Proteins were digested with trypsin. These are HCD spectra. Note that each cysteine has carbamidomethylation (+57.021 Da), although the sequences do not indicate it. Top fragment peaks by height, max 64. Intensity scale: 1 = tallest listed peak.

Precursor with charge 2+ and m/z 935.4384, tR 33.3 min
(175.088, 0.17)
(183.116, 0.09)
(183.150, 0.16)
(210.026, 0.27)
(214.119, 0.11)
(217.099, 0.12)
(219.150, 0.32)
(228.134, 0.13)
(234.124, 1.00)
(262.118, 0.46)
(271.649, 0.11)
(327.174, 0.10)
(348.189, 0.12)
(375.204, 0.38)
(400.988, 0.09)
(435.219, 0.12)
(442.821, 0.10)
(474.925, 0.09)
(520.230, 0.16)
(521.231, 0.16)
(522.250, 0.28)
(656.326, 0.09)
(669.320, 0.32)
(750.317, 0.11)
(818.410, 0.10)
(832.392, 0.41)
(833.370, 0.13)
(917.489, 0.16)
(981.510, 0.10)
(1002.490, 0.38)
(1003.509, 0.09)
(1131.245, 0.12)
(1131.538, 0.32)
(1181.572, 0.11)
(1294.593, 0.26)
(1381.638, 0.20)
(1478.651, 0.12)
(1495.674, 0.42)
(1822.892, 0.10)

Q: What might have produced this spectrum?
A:
  NFINSYEGIYFSSSNK | 99%

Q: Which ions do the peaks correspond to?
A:
- y3, 348.189
- y4, 435.219
- y5, 522.250
- y6, 669.320
- y7, 832.392
- y9, 1002.490
- y10, 1131.538
- y11, 1294.593
- y12, 1381.638
- y13, 1495.674
- b2, 262.118
- b3, 375.204
- y13-NH3, 1478.651
- a2, 234.124
- IN internal, 228.134